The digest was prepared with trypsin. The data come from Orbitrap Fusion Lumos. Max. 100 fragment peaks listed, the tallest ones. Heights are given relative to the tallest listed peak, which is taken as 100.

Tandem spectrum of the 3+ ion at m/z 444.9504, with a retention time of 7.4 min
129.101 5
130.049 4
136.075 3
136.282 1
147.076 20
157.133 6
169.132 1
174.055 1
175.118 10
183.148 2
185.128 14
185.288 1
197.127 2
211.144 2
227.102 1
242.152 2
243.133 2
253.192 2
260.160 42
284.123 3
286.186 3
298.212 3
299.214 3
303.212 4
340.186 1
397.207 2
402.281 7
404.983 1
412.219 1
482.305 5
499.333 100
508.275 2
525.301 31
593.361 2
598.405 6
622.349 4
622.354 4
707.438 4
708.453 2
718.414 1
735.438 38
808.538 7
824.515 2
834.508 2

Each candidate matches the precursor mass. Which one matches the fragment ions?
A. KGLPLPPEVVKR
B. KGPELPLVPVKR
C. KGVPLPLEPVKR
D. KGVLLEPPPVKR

Final answer: B, KGPELPLVPVKR. Matched b and y ions per candidate: 4 for A, 11 for B, 5 for C and 5 for D.

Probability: 0.99
Identified fragments:
mz,ion
169.132,int VP-CO
175.118,y1
183.148,int LP-CO
197.127,int VP
211.144,int LP
227.102,int PE
243.133,int EL
284.123,int GPE
286.186,y2-NH3
303.212,y2
340.186,int PEL
397.207,int GPEL
402.281,y3
412.219,b4
482.305,y4-NH3
499.333,y4
508.275,b5-NH3
525.301,b5
598.405,y5
622.354,b6
707.438,a7
718.414,b7-NH3
735.438,b7
808.538,y7
834.508,b8